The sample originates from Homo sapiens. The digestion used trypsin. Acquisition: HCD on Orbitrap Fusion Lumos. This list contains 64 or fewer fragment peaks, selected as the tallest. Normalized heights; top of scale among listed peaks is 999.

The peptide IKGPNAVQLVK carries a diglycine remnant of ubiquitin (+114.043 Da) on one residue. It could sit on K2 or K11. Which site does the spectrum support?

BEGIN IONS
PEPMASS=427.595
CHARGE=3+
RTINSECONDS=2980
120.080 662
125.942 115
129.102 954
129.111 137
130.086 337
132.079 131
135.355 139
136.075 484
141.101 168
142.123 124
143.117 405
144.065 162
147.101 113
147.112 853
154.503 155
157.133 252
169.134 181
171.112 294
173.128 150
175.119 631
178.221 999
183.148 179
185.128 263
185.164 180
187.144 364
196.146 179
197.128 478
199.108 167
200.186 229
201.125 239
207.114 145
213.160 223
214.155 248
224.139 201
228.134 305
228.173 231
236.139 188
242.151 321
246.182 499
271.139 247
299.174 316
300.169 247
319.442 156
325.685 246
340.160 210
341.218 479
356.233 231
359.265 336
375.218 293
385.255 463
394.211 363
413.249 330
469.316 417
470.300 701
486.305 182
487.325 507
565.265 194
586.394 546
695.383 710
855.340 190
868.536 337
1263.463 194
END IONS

With the modification on K2 there is a fit to y(1) at 147.112, y(5) at 586.394 and b(6) at 695.383; with it on K11 there is not. The site turns out to be K2: IK[GG]GPNAVQLVK.

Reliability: 99%
Interpreted peaks: 129.10 is y(1)-H2O, 130.09 is y(1)-NH3, 147.11 is y(1), 228.17 is y(2)-H2O, 246.18 is y(2), 299.17 is int AVQ, 340.16 is int GPNA, 341.22 is int VQL, 356.23 is b(2), 359.27 is y(3), 385.26 is a(3), 413.25 is b(3), 469.32 is y(4)-H2O, 470.30 is y(4)-NH3, 487.33 is y(4), 586.39 is y(5), 695.38 is b(6), 868.54 is y(8)